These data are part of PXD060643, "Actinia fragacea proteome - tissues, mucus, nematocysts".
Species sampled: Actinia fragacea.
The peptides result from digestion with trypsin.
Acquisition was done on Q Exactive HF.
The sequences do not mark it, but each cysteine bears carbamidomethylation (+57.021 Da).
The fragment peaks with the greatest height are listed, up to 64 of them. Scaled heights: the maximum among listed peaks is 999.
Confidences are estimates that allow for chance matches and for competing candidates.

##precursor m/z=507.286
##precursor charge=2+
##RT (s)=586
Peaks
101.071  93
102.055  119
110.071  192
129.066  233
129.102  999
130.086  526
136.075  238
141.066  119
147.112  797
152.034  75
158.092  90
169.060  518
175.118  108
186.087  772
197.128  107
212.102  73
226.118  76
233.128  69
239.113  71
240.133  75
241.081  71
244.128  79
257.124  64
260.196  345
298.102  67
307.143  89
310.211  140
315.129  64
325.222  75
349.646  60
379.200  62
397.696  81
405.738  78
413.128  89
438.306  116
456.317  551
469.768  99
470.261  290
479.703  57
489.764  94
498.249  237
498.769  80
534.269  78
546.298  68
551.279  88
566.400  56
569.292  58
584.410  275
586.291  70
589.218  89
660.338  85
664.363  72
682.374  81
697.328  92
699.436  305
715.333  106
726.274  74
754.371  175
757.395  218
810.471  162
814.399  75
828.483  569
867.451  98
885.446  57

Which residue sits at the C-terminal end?
It is lysine (K).

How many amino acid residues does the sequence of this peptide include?
It contains 9 residues.

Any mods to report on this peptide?
No, there is none to report.

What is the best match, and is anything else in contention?
GQEDKPVLK, almost certain

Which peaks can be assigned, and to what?
129.10	y_1-18
147.11	y_1
186.09	b_2
828.48	y_7
456.32	y_4
130.09	y_1-17
169.06	b_2-17
260.20	y_2
699.44	y_6
470.26	y_8-17^2+
584.41	y_5
754.37	b_7
810.47	y_7-18
310.21	internal PVL
102.06	imm. E
438.31	y_4-18
197.13	internal PV
469.77	y_8-18^2+
867.45	b_8
101.07	imm. Q
158.09	a_2
413.13	b_4-17
498.77	p-17^2+
244.13	internal DK
405.74	y_7-18^2+
325.22	internal KPV
298.10	b_3-17
315.13	b_3

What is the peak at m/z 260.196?
Ion: y_2. m/z: 260.196. Corresponds to the last 2 residues (LK), charge 1+.